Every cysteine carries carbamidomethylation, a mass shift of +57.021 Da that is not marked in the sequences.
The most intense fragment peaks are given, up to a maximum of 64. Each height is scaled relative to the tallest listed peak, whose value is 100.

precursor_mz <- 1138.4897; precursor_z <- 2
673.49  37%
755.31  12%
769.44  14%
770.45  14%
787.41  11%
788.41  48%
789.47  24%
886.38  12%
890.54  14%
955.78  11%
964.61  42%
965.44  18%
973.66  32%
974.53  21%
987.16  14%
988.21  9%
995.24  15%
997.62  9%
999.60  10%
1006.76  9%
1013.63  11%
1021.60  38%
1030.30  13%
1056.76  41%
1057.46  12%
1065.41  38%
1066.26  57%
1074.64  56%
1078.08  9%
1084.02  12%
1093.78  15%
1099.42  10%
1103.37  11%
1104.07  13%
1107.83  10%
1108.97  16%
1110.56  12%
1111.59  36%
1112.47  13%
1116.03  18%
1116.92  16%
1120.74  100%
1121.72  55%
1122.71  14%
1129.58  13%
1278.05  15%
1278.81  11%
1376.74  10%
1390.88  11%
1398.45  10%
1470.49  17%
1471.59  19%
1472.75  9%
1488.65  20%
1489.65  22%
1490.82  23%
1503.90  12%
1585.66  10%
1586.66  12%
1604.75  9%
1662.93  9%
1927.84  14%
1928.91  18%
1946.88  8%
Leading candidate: E(me)CCHGD(me)LLECADDRADLAK
ID confidence: 0.40
Alternative assignments: E(me)CCHGDLLE(me)CADDRADLAK - 0.30; E(me)CCHGDLLECAD(me)DRADLAK - 0.15
Observed mass: 2274.965 Da
Peak identities, taking the likeliest candidate: 673.49 -> y6 | 788.41 -> y7 | 1376.74 -> y12 | 1489.65 -> y13 | 987.16 -> y17^2 | 787.41 -> b6 | 1013.63 -> b8 | 1488.65 -> b12 | 973.66 -> b16^2 | 1065.41 -> b18^2 | 886.38 -> y8-NH3 | 769.44 -> b6-H2O | 1470.49 -> b12-H2O | 1585.66 -> b13-H2O | 1927.84 -> b16-H2O | 1129.58 -> prec-H2O^2 | 789.47 -> y7 M+1 | 1490.82 -> y13 M+1

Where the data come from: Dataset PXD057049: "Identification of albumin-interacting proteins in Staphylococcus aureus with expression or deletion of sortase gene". Sample source (organism): Staphylococcus aureus. Sample details: genotype: srtA deletion; treatment: albumin bait; extract: albumin pull-down. The sample was digested using trypsin. Fragment spectra were generated by CID and measured on LTQ Orbitrap Elite. MS2 resolution: low (0.5 m/z tolerance).